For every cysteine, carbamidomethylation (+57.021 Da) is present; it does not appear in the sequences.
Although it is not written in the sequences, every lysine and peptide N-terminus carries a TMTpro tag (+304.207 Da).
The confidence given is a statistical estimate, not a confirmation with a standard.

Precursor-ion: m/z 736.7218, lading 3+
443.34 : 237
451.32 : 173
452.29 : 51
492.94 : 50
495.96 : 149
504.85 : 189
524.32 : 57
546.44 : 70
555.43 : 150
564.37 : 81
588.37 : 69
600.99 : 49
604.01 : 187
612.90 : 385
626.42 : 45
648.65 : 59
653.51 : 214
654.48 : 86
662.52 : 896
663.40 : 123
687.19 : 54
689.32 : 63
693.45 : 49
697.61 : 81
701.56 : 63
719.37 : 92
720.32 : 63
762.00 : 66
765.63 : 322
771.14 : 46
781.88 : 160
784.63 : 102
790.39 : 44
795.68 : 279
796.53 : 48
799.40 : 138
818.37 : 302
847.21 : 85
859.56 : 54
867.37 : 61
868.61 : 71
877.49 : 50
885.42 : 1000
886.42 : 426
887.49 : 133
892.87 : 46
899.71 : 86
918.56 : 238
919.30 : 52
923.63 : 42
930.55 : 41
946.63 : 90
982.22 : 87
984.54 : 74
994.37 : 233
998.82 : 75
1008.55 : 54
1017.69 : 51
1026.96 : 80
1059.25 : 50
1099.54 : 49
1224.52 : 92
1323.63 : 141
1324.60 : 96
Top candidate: GLLSDSMTDVPVDTGVAAR
How sure: 0.99
Alternative assignments: none
PTMs: only the fixed ones | Share of listed intensity explained: 56% | Cleavages seen: 12 of 18 | Source protein: Tumor protein D54 (TPD52L2, O43399) | Protein positions: 16-34 | Residues the ladder does not order: G1-L3, S4-D5, P11-V12, T14-V16
Peak identities:
443.34 : 237 (y9++)
451.32 : 173 (?)
452.29 : 51 (?)
492.94 : 50 (y10++)
495.96 : 149 (?)
504.85 : 189 (b7++)
524.32 : 57 (?)
546.44 : 70 (?)
555.43 : 150 (b8++)
564.37 : 81 (?)
588.37 : 69 (b3)
600.99 : 49 (y12++)
604.01 : 187 (b9-H2O++)
612.90 : 385 (b9++)
626.42 : 45 (?)
648.65 : 59 (?)
653.51 : 214 (b10-H2O++)
654.48 : 86 (?)
662.52 : 896 (b10++)
663.40 : 123 (?)
687.19 : 54 (?)
689.32 : 63 (y7)
693.45 : 49 (?)
697.61 : 81 (?)
701.56 : 63 (?)
719.37 : 92 (?)
720.32 : 63 (?)
762.00 : 66 (?)
765.63 : 322 (?)
771.14 : 46 (?)
781.88 : 160 (?)
784.63 : 102 (?)
790.39 : 44 (b5)
795.68 : 279 (?)
796.53 : 48 (?)
799.40 : 138 (?)
818.37 : 302 (b13++)
847.21 : 85 (?)
859.56 : 54 (?)
867.37 : 61 (?)
868.61 : 71 (?)
877.49 : 50 (b6)
885.42 : 1000 (y9)
886.42 : 426 (y9 isotope)
887.49 : 133 (?)
892.87 : 46 (?)
899.71 : 86 (?)
918.56 : 238 (?)
919.30 : 52 (?)
923.63 : 42 (?)
930.55 : 41 (?)
946.63 : 90 (b16++)
982.22 : 87 (b17++)
984.54 : 74 (y10)
994.37 : 233 (?)
998.82 : 75 (?)
1008.55 : 54 (?)
1017.69 : 51 (b18++)
1026.96 : 80 (?)
1059.25 : 50 (?)
1099.54 : 49 (y11)
1224.52 : 92 (b9)
1323.63 : 141 (b10)
1324.60 : 96 (b10 isotope)

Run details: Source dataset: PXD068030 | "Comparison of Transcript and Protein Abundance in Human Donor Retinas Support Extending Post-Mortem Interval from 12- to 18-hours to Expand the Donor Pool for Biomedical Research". Sampled organism(s): Homo sapiens. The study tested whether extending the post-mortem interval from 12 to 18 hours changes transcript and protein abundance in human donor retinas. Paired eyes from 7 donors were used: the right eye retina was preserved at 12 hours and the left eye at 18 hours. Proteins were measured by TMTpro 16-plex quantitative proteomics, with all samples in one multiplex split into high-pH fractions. Sample conditions: material: retina (macular punch inferior to fovea); mixed in multiplex: post-mortem interval 12 h and 18 h, 7 donors; fraction: high pH fraction 22% acetonitrile. The digestion used trypsin. Fragmentation: CID; instrument: Orbitrap Eclipse. Fragment tolerance: 0.5 m/z.